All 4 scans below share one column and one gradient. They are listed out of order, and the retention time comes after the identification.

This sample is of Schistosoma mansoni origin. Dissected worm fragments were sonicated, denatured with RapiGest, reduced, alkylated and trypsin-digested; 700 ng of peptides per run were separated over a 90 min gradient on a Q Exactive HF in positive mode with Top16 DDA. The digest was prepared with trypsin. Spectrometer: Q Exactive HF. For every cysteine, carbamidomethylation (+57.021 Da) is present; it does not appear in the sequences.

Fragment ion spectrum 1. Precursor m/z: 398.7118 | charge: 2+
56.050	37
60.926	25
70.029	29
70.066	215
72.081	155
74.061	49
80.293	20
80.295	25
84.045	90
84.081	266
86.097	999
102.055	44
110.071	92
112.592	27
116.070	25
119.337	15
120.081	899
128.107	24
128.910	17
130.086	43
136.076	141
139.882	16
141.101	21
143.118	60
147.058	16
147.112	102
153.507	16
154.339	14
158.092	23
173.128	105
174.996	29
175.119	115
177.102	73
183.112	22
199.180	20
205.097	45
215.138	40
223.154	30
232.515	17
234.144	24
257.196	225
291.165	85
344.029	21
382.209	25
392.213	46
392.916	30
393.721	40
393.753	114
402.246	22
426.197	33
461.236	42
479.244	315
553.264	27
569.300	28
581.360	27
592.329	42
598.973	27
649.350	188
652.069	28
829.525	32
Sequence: FGISTGSK
Probability correct: 0.99
Fragment annotation: y1 147.112, y2 234.144, y3 291.165, y4 392.213, y5 479.244, y6 592.329, y7 649.350, b2 205.097, y1-NH3 130.086, y5-H2O 461.236, a2 177.102, T immonium 74.061, K-NH3 immonium 84.081, L/I immonium 86.097, F immonium 120.081
Recorded at 29.5 min

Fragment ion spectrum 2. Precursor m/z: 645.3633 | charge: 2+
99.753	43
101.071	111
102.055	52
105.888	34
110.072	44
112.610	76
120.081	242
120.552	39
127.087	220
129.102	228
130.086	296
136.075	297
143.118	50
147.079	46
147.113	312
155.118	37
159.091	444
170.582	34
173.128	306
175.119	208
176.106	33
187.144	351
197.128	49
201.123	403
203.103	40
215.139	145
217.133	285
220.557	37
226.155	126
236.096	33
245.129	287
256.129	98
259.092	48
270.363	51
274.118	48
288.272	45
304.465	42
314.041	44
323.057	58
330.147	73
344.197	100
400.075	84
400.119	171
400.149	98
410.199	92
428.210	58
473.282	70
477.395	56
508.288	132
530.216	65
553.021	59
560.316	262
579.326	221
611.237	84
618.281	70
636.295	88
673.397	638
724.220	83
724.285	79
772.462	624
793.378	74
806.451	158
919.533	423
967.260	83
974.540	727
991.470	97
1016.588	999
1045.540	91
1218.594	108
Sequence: SSVPFVLSGQLR
Probability correct: 0.99
Fragment annotation: y1 175.119, y4 473.282, y5 560.316, y6 673.397, y7 772.462, y8 919.533, y9 1016.588, b3-H2O 256.129, internal-VPF 344.197, Q immonium 101.071, F immonium 120.081
Likely also present: SLNPANLAGYIR (2+, m/z 644.85): b2 201.123, y4 508.288, y5 579.326, y7 806.451, y9 974.540
Recorded at 58.4 min

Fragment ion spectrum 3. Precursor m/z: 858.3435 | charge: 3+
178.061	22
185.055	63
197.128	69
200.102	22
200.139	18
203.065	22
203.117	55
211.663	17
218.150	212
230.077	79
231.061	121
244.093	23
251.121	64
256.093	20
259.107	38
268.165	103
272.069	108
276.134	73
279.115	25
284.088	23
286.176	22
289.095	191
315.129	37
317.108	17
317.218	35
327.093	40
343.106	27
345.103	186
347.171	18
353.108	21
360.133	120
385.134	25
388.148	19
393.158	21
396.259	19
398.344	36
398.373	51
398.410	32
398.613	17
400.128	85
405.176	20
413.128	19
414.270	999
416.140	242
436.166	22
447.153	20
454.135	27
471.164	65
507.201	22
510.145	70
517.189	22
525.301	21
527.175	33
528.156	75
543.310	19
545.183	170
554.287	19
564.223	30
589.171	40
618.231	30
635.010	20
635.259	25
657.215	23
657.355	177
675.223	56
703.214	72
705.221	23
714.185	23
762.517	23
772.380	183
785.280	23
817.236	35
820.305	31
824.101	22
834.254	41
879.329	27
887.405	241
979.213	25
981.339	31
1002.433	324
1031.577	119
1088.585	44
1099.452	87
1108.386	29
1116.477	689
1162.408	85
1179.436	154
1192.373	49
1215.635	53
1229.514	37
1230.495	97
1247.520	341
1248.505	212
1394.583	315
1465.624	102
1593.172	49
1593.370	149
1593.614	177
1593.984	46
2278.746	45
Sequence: DDNAEFQCQAFMNDDDNEPVAK
Probability correct: 0.99
Fragment annotation: y2 218.150, y3 317.218, y4 414.270, y5 543.310, y6 657.355, y7 772.380, y8 887.405, y9 1002.433, y10 1116.477, y11 1247.520, y12 1394.583, y13 1465.624, b2 231.061, b3 345.103, b4 416.140, b5 545.183, b7 820.305, b10 1179.436, y2-H2O 200.139, y4-H2O 396.259, y5-H2O 525.301, y10-NH3 1099.452, y11-NH3 1230.495, b3-H2O 327.093, b5-H2O 527.175, b5-NH3 528.156, b6-NH3 675.223, b10-NH3 1162.408, a2 203.065, a3 317.108, a4 388.148, a5 517.189, internal-PV 197.128, internal-QA 200.102, internal-DN 230.077, internal-NE 244.093, internal-FM-CO 251.121, internal-PVA 268.165, internal-FQ 276.134, internal-FM 279.115, internal-QC 289.095, internal-NAE 315.129, internal-QAF 347.171, internal-CQA 360.133, internal-FMN 393.158, internal-EFQ 405.176, internal-FQC 436.166, internal-CQAF 507.201, internal-FQCQ 564.223
Recorded at 56.9 min

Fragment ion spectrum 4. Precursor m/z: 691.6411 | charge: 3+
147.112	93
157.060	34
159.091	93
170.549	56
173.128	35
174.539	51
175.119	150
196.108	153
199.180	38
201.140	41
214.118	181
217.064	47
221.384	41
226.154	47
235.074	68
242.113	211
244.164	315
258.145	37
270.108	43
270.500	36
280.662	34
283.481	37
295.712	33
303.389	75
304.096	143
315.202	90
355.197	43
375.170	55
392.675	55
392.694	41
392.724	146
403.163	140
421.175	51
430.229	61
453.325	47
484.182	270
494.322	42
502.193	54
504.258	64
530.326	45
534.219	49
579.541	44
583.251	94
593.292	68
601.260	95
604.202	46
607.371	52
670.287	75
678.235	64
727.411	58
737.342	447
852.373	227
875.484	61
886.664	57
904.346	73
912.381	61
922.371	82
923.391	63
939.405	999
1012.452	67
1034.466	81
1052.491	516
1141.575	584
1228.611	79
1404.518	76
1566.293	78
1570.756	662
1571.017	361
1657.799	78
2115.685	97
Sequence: EGEWVSM[+15.9949]SVISDGSYDAPK
Probability correct: 0.99
Fragment annotation: y1 147.112, y2 244.164, y3 315.202, y4 430.229, y5 593.292, y7 737.342, y8 852.373, y9 939.405, y10 1052.491, b4 502.193, b5 601.260, y2-H2O 226.154, b4-H2O 484.182, b5-H2O 583.251, b6-H2O 670.287, b8-H2O 904.346, internal-SM[+15.9949]-H2O 217.064, internal-SM[+15.9949] 235.074, internal-VSM[+15.9949]S 421.175, W immonium 159.091
Recorded at 56.2 min